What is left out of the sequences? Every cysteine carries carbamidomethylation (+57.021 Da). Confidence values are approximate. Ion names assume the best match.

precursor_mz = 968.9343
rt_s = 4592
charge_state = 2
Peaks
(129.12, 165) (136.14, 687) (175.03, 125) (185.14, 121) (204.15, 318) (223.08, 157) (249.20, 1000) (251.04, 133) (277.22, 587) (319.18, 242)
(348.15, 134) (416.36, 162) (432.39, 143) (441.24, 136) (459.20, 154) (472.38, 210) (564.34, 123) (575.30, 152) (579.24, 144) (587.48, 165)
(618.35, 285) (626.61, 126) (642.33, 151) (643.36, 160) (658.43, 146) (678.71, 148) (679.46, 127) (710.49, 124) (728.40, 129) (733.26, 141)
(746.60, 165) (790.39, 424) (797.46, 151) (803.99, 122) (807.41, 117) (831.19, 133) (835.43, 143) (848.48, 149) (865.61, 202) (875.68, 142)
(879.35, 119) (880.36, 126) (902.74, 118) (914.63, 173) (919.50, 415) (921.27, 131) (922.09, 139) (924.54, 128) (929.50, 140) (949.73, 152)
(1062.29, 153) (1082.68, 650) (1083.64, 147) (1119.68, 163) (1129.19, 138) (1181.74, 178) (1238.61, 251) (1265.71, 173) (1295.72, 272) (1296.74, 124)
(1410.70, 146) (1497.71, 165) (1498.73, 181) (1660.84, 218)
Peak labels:
129.12	y1-H2O+
204.15	y2+
249.20	a2+
277.22	b2+
319.18	y3+
432.39	y4+
618.35	y5+
642.33	b5+
728.40	a7+
733.26	y6+
790.39	y7+
831.19	y15++
919.50	y8+
1082.68	y9+
1083.64	y9+ isotope
1181.74	y10+
1238.61	y11+
1295.72	y12+
1296.74	y12+ isotope
1410.70	y13+
1497.71	y14+
1498.73	y14+ isotope
1660.84	y15+
Suggested sequence: YIYSDGGVYEGDWIDGK
Assignment confidence: almost certain, 99%
Error: +0.7 ppm
Explained intensity: 50%
Bond coverage: 14 of 16
From protein: Membrane occupation and recognition nexus protein MORN1 (MORN1, A0A125YJY8)
Species: Toxoplasma gondii

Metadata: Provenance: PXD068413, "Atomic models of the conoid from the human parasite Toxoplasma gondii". The specimen is from Toxoplasma gondii. Digestion: trypsin. The instrument used was Orbitrap Eclipse. Low-resolution MS/MS; allow 0.5 m/z on fragment masses.